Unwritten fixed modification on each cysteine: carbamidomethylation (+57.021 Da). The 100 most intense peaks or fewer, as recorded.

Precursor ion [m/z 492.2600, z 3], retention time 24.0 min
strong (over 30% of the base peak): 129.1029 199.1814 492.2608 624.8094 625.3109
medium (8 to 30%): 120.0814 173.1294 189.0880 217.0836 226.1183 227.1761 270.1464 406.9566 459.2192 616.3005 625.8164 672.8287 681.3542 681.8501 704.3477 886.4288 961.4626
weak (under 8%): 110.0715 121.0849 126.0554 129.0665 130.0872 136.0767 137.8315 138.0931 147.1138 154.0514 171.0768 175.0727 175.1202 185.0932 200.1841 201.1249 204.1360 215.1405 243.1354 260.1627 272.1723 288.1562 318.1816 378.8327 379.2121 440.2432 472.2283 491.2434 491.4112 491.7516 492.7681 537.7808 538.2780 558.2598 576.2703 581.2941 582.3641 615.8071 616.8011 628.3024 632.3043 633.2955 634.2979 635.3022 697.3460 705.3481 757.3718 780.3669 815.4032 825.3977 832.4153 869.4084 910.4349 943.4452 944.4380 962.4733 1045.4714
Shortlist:
1. IISSIEQKEENKG (90%)
PTMs: none
Elemental formula: C62H107N17O24
Theoretical neutral mass: 1473.7675 Da
Precursor mass error: -6.3 ppm
Protein's organism: Homo sapiens
Order not fixed by the main ion series: K12-G13
Fragment assignments: {"204.14": "y2", "318.18": "y3", "576.27": "y5", "704.35": "y6", "832.42": "y7", "961.46": "y8", "537.78": "y9^2+", "581.29": "y10^2+", "624.81": "y11^2+", "681.35": "y12^2+", "227.18": "b2", "558.26": "y5-H2O", "815.40": "y7-NH3", "943.45": "y8-H2O", "944.44": "y8-NH3", "472.23": "y8-H2O^2+", "615.81": "y11-H2O^2+", "616.30": "y11-NH3^2+", "672.83": "y12-NH3^2+", "199.18": "a2", "173.13": "int IS-CO", "175.07": "int SS", "201.12": "int IS", "215.14": "int IE-CO", "243.14": "int IE", "270.15": "int ISS-H2O", "288.16": "int ISS", "200.18": "a2 isotope", "538.28": "y9^2+ isotope", "616.80": "y11-NH3^2+ isotope", "625.31": "y11^2+ isotope", "625.82": "y11^2+ 2nd isotope", "681.85": "y12^2+ isotope", "705.35": "y6 isotope", "962.47": "y8 isotope"}

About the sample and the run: The sample was taken from Homo sapiens. Fragment ions were generated by HCD.